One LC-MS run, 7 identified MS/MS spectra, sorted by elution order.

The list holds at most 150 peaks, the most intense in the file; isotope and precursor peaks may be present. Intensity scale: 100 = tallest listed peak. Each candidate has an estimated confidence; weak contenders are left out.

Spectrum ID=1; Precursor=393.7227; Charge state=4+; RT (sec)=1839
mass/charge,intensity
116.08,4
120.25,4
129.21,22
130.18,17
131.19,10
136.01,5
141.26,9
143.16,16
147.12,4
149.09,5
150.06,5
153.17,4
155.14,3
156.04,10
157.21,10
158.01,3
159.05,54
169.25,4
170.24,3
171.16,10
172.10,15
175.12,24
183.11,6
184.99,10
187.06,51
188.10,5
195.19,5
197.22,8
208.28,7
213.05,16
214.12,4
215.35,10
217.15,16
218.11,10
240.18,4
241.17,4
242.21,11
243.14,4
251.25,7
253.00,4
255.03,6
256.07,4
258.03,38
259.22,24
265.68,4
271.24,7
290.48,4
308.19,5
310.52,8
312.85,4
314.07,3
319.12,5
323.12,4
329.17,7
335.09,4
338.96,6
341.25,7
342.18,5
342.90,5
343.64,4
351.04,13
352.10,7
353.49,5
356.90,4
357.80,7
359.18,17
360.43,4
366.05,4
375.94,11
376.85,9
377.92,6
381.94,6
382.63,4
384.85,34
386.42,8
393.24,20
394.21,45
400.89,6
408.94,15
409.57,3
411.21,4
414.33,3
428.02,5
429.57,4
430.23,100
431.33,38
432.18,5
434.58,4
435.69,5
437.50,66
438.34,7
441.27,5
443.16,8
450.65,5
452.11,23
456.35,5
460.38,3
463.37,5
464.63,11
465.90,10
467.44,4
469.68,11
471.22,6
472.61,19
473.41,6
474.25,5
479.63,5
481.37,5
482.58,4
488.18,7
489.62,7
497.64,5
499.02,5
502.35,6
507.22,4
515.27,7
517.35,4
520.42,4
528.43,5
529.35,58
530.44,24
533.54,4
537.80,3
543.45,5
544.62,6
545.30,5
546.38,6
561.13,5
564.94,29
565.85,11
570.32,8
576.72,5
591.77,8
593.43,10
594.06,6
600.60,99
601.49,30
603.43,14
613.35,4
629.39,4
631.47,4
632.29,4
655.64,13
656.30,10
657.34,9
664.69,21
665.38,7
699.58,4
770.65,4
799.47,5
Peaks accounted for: 175.12 (y1 +R), 159.05 (y3^2+ +AA), 430.23 (y4 +I), 545.30 (y5 +D), 408.94 (y7^2+ +DR), 529.35 (y9^2+ +LK), 564.94 (y10^2+ +A), 600.60 (y11^2+ +A), 664.69 (y12^2+ +Q), 515.27 (b5), 217.15 (a2), 431.33 (y4 M+1)
Peptide matches: {"MIQAALKDRDIAAR": "almost certain"}

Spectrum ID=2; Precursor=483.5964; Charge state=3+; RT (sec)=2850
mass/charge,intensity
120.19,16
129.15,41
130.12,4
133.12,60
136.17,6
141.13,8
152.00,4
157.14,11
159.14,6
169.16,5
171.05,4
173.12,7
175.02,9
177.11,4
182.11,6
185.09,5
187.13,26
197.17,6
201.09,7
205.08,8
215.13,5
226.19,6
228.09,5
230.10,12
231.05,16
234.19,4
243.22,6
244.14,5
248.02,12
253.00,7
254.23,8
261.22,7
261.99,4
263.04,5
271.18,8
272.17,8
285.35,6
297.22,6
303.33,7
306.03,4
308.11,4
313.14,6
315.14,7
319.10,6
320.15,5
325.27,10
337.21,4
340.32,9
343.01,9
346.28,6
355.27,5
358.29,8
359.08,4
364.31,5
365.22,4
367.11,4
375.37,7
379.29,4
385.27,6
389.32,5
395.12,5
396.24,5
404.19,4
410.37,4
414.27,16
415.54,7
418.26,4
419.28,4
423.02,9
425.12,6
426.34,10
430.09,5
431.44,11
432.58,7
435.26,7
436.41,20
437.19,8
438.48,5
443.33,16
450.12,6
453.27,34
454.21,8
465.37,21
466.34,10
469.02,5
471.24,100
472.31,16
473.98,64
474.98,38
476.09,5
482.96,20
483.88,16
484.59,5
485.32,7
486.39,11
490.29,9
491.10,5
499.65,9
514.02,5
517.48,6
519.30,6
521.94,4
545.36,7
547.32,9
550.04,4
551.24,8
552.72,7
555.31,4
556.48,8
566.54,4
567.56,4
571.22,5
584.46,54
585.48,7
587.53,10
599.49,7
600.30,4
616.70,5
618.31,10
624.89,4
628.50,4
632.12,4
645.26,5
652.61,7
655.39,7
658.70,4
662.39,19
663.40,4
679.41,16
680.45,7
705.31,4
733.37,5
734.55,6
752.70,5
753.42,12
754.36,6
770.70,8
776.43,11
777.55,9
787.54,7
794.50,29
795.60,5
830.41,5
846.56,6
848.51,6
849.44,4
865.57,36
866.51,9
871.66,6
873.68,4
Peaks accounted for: 133.12 (y1 +N), 248.02 (y2 +D), 679.41 (y6), 794.50 (y7 +D), 865.57 (y8 +A), 271.18 (b3 +KAA), 358.29 (b4 +S), 471.24 (b5 +L), 584.46 (b6 +L), 655.39 (b7 +A), 499.65 (b10^2+ +DKV), 230.10 (y2-H2O), 231.05 (y2-NH3), 662.39 (y6-NH3), 453.27 (b5-H2O), 556.48 (a6), 340.32 (b4-H2O or y6^2+), 120.19 (F immonium), 454.21 (b5-H2O M+1), 472.31 (b5 M+1), 585.48 (b6 M+1), 663.40 (y6-NH3 M+1), 680.45 (y6 M+1), 795.60 (y7 M+1), 866.51 (y8 M+1)
Peptide matches: {"KAASLLADKVGFDN": "almost certain"}

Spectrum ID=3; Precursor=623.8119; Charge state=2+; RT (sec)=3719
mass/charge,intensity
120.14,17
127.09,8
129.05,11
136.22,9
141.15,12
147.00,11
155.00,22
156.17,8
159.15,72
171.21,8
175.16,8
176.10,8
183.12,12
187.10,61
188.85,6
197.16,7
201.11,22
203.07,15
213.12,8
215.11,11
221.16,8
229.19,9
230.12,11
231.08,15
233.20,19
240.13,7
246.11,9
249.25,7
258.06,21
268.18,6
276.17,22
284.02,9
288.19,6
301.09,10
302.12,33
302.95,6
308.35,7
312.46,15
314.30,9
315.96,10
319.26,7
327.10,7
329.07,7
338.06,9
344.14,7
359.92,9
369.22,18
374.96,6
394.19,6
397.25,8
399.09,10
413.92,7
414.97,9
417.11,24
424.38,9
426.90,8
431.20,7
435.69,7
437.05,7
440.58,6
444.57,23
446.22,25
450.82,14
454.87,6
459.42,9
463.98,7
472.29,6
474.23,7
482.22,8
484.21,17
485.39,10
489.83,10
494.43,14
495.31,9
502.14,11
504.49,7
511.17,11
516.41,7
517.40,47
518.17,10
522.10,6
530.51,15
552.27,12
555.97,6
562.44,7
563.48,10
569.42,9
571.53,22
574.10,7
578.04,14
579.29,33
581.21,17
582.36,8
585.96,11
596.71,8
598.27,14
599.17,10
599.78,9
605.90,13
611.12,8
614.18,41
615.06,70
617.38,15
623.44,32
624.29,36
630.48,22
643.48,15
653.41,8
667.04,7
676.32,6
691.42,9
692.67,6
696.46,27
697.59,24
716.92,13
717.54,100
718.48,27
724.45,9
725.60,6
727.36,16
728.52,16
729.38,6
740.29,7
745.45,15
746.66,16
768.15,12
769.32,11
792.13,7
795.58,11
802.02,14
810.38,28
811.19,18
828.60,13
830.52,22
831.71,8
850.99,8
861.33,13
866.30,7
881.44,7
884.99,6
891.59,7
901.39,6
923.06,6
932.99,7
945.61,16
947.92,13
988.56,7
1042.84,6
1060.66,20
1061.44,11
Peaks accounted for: 147.00 (y1 +K), 276.17 (y2 +E), 446.22 (y4 +GI), 517.40 (y5 +A), 630.48 (y6 +I), 717.54 (y7 +S), 830.52 (y8 +L), 945.61 (y9 +D), 1060.66 (y10 +D), 187.10 (b2 +DA), 302.12 (b3 +D), 417.11 (b4 +D), 617.38 (b6 +LS), 284.02 (b3-H2O), 399.09 (b4-H2O), 159.15 (a2), 615.06 (parent-H2O^2+), 718.48 (y7 M+1), 831.71 (y8 M+1)
Peptide matches: {"DADDLSIAGIEK": "almost certain"}

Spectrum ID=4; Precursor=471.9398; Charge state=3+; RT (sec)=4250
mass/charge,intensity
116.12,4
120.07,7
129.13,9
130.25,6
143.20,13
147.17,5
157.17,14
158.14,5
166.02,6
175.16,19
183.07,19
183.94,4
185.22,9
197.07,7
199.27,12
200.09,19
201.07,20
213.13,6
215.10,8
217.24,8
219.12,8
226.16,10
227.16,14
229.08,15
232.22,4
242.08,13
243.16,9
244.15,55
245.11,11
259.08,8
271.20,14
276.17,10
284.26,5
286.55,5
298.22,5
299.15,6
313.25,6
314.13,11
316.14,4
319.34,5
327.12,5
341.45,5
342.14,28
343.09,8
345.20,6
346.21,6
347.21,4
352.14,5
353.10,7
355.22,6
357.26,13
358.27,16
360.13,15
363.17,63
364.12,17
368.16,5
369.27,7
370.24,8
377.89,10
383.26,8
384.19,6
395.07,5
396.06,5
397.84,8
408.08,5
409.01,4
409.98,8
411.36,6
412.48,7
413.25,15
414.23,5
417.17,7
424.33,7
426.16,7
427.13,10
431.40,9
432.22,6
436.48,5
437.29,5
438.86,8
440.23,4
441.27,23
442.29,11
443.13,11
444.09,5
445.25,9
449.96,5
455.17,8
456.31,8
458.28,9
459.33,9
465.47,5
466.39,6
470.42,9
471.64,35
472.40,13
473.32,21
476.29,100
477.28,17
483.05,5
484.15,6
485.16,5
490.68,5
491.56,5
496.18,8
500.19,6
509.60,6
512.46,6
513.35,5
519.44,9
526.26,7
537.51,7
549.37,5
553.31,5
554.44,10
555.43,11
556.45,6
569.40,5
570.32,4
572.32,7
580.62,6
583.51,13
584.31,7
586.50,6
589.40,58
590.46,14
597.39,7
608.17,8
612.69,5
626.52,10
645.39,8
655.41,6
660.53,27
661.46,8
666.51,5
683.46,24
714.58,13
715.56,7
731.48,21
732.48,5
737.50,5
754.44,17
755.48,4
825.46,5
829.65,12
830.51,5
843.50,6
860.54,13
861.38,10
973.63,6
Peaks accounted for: 175.16 (y1 +R), 276.17 (y2 +T), 363.17 (y3 +S), 476.29 (y4 +L), 589.40 (y5 +I), 660.53 (y6 +A), 731.48 (y7 +A), 860.54 (y8 +E), 973.63 (y9 +I), 608.17 (y12^2+ +AAV), 200.09 (b2 +AQ), 271.20 (b3 +A), 441.27 (b5 +AV), 554.44 (b6 +I), 683.46 (b7 +E), 754.44 (b8 +A), 377.89 (b8^2+), 825.46 (b9 +A), 157.17 (y1-H2O), 458.28 (y4-H2O), 183.07 (b2-NH3), 342.14 (b4 or b7^2+), 413.25 (b9^2+ or a5), 364.12 (y3 M+1), 477.28 (y4 M+1), 590.46 (y5 M+1), 661.46 (y6 M+1), 732.48 (y7 M+1), 755.48 (b8 M+1)
Peptide matches: {"AQAAVIEAAILSTR": "almost certain"}

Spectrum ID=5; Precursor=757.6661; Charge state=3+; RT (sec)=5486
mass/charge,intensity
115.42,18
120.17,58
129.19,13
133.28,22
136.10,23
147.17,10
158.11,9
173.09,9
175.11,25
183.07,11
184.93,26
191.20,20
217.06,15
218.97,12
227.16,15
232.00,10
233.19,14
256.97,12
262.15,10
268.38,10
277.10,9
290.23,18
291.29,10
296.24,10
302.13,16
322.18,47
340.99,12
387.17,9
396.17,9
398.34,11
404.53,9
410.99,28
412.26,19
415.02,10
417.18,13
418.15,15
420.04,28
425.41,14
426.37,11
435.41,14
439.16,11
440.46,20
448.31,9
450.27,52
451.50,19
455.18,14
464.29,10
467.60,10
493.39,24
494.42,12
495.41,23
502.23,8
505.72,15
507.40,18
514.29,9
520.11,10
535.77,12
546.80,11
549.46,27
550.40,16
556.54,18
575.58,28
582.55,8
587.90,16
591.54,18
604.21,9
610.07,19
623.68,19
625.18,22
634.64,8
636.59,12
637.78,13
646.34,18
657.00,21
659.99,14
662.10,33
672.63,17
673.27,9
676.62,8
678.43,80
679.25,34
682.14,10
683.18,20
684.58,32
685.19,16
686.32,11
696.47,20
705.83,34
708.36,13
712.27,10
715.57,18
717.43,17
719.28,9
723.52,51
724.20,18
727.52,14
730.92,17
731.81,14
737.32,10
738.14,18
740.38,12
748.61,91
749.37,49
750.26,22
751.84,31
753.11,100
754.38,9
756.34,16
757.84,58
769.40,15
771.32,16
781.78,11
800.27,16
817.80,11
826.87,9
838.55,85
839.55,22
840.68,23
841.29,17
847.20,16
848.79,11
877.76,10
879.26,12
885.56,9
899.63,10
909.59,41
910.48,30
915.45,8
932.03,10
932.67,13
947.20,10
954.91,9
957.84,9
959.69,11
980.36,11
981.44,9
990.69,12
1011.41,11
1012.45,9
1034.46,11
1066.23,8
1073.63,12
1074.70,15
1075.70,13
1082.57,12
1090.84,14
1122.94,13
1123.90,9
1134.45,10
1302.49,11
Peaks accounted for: 175.11 (y1 +R), 322.18 (y2 +F), 450.27 (y3 +Q), 549.46 (y4 +V), 678.43 (y5 +E), 838.55 (y6 +C(+57.02)), 909.59 (y7 +A), 439.16 (b4), 740.38 (b7 +PFG), 646.34 (b12^2+), 682.14 (b13^2+ +A), 717.43 (b14^2+ +A), 191.20 (a2), 751.84 (parent-H2O^3+), 120.17 (F immonium), 136.10 (Y immonium), 679.25 (y5 M+1), 839.55 (y6 M+1), 910.48 (y7 M+1)
Peptide matches: {"AFYGPFGDFSDSAAC(+57.02)EVQFR": "almost certain"}

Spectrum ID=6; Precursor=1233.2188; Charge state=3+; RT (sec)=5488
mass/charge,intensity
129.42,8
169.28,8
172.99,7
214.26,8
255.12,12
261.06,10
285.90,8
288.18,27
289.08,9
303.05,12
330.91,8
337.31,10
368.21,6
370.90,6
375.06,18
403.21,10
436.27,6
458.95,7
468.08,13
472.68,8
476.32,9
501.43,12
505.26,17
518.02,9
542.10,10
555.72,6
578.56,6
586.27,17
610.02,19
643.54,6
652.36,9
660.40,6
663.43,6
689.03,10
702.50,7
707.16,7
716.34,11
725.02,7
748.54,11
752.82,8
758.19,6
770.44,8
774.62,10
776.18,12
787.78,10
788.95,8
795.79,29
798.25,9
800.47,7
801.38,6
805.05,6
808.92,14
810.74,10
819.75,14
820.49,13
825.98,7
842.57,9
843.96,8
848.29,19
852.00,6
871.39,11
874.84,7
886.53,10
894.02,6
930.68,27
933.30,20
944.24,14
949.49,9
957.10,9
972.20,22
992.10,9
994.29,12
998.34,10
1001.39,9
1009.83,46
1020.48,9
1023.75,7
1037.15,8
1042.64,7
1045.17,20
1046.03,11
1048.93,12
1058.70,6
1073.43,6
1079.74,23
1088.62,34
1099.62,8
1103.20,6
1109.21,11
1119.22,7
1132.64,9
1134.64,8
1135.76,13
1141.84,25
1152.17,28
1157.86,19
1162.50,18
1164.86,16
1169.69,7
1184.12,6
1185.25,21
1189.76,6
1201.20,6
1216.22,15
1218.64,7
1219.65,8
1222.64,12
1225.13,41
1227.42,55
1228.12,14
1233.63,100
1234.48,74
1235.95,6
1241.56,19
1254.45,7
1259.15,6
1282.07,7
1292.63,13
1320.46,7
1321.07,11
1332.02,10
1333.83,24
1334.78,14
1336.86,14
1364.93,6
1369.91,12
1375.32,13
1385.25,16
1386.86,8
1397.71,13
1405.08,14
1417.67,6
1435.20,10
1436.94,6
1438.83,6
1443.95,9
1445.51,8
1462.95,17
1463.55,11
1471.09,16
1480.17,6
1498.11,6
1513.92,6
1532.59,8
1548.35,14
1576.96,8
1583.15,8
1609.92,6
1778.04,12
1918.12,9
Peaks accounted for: 288.18 (y2 +LR), 403.21 (y3 +D), 702.50 (y6 +VSI), 930.68 (y8 +DI), 1058.70 (y10 +GA), 1218.64 (y11 +C(+57.02)), 610.02 (y11^2+), 1333.83 (y12 +D), 1462.95 (y13 +E), 1609.92 (y14 +F), 998.34 (y18^2+), 1498.11 (y26^2+), 375.06 (b3 +VC(+57.02)D), 476.32 (b4 +T), 1009.83 (b17^2+), 1045.17 (b18^2+ +A), 1548.35 (b27^2+), 1227.42 (parent-H2O^3+), 1334.78 (y12 M+1)
Peptide matches: {"VC(+57.02)DTLDEIGDRYHEAQDAFEDC(+57.02)GADIVSIDLR": "highly likely"}

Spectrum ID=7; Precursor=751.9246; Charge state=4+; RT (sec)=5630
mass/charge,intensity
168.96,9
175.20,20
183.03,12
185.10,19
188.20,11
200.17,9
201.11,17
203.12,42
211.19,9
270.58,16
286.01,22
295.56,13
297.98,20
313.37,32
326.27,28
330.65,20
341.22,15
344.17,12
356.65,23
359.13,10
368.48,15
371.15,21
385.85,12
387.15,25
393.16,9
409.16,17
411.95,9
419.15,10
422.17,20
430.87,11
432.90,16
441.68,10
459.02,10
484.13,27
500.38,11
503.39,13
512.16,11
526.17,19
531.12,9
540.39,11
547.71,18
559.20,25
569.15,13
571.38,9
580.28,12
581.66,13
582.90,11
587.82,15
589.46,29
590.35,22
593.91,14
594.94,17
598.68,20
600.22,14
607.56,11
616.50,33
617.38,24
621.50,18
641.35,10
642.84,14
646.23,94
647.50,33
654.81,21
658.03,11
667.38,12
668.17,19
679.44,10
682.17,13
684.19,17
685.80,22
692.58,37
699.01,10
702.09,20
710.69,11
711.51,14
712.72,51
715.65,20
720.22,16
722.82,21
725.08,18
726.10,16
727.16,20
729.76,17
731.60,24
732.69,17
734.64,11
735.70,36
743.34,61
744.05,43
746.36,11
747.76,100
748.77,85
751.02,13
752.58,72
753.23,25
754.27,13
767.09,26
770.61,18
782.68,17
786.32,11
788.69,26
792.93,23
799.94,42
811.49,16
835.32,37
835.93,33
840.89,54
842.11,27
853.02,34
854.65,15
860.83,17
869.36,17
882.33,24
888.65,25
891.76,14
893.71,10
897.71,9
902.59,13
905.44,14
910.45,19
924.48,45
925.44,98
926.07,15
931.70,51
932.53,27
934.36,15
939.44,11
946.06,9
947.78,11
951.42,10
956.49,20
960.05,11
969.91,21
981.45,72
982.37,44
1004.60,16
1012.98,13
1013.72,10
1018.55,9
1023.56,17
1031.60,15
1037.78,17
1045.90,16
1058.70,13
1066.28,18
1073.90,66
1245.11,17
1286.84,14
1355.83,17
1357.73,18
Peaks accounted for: 175.20 (y1 +R), 589.46 (y5), 646.23 (y6 +G), 931.70 (y9 +ALT), 897.71 (b8), 569.15 (b11^2+ +APA), 840.89 (b16^2+), 924.48 (b18^2+ +PA), 981.45 (b19^2+ +L), 1037.78 (b20^2+ or a10), 932.53 (y9 M+1)
Peptide matches: {"LVAELKDKAPAFAPIDPALIALTGAVEDR": "almost certain"}

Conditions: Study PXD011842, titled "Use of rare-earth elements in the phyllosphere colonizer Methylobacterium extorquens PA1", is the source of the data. The biological source of the sample is Methylorubrum extorquens PA1. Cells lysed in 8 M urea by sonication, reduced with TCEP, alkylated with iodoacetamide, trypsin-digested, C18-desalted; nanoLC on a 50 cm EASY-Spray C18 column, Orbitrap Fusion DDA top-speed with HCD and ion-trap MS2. Experimental condition: strain: PA1; material: bacterial cells; setting: in planta (Arabidopsis thaliana phyllosphere). Digested with trypsin. How were the spectra acquired? On Orbitrap Fusion, using HCD. Fragment masses are of low resolution, good to about 0.5 m/z.